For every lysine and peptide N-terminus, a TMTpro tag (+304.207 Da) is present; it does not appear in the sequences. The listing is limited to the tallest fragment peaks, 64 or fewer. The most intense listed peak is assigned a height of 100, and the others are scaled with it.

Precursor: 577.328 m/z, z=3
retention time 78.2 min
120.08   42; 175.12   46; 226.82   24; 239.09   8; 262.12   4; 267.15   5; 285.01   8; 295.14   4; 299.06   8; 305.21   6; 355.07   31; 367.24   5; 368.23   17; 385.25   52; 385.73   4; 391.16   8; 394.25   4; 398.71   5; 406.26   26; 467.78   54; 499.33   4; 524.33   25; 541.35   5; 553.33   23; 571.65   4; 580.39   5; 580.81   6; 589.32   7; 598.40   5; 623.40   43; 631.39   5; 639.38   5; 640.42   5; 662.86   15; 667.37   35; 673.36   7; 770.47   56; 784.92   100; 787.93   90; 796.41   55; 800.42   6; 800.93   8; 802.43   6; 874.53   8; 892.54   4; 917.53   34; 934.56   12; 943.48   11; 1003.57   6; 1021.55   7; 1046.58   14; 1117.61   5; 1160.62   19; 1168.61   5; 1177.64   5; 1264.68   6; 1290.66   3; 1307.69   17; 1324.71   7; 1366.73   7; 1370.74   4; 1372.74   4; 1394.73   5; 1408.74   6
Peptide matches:
  TFNEFFVRPLR [0.99]
Elemental formula: C76[13C]7H125N19[15N]2O19
Calculated monoisotopic mass: 1728.9636 Da
Bonds covered: 9 of 10
Measured neutral mass: 1728.962 Da
Order taken from the database: P9-L10
Annotated peaks: 770.47 (y6-NH3), 796.41 (b4), 467.78 (y7++), 385.25 (y3), 175.12 (y1), 623.40 (y5-NH3), 120.08 (imm. F), 667.37 (b3), 917.53 (y7-NH3), 406.26 (b1), 524.33 (y4-NH3), 553.33 (b2), 1160.62 (y9-NH3), 1307.69 (y10-NH3), 368.23 (y3-NH3), 662.86 (y10++), 1046.58 (y8-NH3), 934.56 (y7), 943.48 (b5), 391.16 (internal FNE), 1324.71 (y10), 589.32 (y9++), 673.36 (b8++), 305.21 (tag ion), 580.81 (y9-NH3++), 367.24 (y3-H2O), 267.15 (internal FF-CO), 640.42 (y5), 541.35 (y4), 1177.64 (y9), 639.38 (a3), 571.65 (precursor-NH3+++), 262.12 (internal FN), 385.73 (y6-NH3++), 295.14 (internal FF), 394.25 (y6++)

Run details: Digestion enzyme: trypsin. The instrument was Orbitrap Fusion Lumos.